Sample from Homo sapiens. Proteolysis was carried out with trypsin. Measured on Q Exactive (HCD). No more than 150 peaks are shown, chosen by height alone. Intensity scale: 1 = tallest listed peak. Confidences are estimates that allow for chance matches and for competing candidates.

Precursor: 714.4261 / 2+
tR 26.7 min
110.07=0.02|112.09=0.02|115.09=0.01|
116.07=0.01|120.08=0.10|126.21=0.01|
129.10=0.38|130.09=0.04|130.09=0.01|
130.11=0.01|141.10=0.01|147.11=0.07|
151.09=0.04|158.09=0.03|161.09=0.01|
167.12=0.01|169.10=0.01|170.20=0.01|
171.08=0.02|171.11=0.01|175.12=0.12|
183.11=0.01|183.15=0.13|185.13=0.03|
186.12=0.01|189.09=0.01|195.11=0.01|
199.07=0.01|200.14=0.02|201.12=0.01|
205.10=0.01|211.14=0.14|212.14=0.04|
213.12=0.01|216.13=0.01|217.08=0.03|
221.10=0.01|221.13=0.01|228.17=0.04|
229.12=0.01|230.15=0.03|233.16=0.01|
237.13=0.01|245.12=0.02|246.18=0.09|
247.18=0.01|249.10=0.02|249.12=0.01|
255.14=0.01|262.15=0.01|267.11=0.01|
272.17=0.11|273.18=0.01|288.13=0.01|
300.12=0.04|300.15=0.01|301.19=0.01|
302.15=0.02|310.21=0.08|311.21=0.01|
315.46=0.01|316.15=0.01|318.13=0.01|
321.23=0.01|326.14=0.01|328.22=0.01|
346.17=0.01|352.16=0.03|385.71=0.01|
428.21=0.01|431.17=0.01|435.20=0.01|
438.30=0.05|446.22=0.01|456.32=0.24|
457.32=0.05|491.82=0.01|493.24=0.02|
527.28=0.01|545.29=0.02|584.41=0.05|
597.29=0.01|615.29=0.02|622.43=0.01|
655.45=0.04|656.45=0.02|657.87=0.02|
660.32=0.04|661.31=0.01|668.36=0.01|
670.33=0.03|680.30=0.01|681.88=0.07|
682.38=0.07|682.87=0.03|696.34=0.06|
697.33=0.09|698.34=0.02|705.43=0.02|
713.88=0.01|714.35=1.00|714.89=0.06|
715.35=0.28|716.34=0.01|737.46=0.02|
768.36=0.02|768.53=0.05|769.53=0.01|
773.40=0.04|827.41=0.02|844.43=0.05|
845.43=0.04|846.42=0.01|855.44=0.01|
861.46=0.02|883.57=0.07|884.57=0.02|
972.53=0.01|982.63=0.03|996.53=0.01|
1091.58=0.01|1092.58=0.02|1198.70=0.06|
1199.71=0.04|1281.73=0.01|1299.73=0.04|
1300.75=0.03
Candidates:
* KTSEVDLAKPLVK (confidence 0.99)
Theoretical neutral mass: 1426.8395 Da | Share of listed intensity explained: 37% | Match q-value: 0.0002 | From protein: Programmed cell death 6-interacting protein (PDCD6IP, Q8WUM4) | Position in protein: 11-23 | Species: Homo sapiens
Assignments: 147.11: y1; 246.18: y2; 456.32: y4; 584.41: y5; 655.45: y6; 328.22: y6^2; 768.53: y7; 883.57: y8; 982.63: y9; 491.82: y9^2; 1198.70: y11; 1299.73: y12; 230.15: b2; 446.22: b4; 545.29: b5; 660.32: b6; 773.40: b7; 844.43: b8; 972.53: b9; 1281.73: b12; 129.10: y1-H2O; 130.09: y1-NH3; 228.17: y2-H2O; 438.30: y4-H2O; 212.14: b2-H2O; 213.12: b2-NH3; 300.15: b3-NH3; 428.21: b4-H2O; 527.28: b5-H2O; 827.41: b8-NH3; 705.43: parent-H2O^2; 300.12: int(TSE-H2O); 310.21: int(PLV); 316.15: int(SEV); 318.13: int(TSE); 431.17: int(SEVD); 130.11: y1-H2O M+1; 247.18: y2 M+1; 311.21: int(PLV) M+1; 457.32: y4 M+1; 656.45: y6 M+1; 661.31: b6 M+1; 769.53: y7 M+1; 884.57: y8 M+1; 1199.71: y11 M+1